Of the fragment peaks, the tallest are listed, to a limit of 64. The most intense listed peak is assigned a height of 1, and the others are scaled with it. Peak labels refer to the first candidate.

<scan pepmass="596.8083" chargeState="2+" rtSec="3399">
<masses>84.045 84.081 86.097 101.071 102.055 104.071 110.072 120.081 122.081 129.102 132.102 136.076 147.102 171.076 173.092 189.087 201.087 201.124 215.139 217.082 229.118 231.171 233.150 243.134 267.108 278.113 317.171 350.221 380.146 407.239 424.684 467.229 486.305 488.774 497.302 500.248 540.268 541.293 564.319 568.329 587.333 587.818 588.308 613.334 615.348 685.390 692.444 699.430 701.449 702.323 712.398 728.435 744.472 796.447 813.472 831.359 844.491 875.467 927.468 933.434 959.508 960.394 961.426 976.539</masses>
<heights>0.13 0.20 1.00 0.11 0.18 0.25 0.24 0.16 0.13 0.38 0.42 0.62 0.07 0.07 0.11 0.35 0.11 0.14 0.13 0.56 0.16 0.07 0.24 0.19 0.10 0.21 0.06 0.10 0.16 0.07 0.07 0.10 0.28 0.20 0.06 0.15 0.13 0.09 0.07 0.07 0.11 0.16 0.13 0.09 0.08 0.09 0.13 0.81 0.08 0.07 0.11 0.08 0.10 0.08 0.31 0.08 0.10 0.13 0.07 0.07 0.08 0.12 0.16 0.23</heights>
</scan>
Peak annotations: {"y1 +L": 132.102, "y5": 699.430, "y5^2": 350.221, "y6 +N": 813.472, "y6^2": 407.239, "y7 +Y": 976.539, "y7^2": 488.774, "b2 +SE": 217.082, "b3 +Y": 380.146, "y6-NH3": 796.447, "y7-NH3": 959.508, "a2": 189.087, "YN internal": 278.113, "E-H2O immonium": 84.045, "K-NH3 immonium": 84.081, "L/I immonium": 86.097, "E immonium": 102.055, "Y immonium": 136.076}
Top candidate: SEYNPWRKL
Reliability: secure, 99%
Modifications: none
Chemical formula: C55H81N15O15
Mass error: -1.3 ppm
Cleavages seen: 4 of 8
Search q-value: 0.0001
Protein match: E3 ubiquitin-protein ligase UBR3 (UBR3, Q6ZT12)
Protein positions: 1502-1510
Residues the ladder does not order: S1-E2, P5-K8

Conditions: Organism(s): Homo sapiens. Conditions of this sample: strain: HMy2.C1R transfected with HLA-B*40:02; material: B lymphoblastoid cells; extract: HLA class I-bound peptides (W6/32 immunoaffinity, acid elution). The workflow contained no protease digestion step. Mass spectrometer Q Exactive, fragmentation HCD.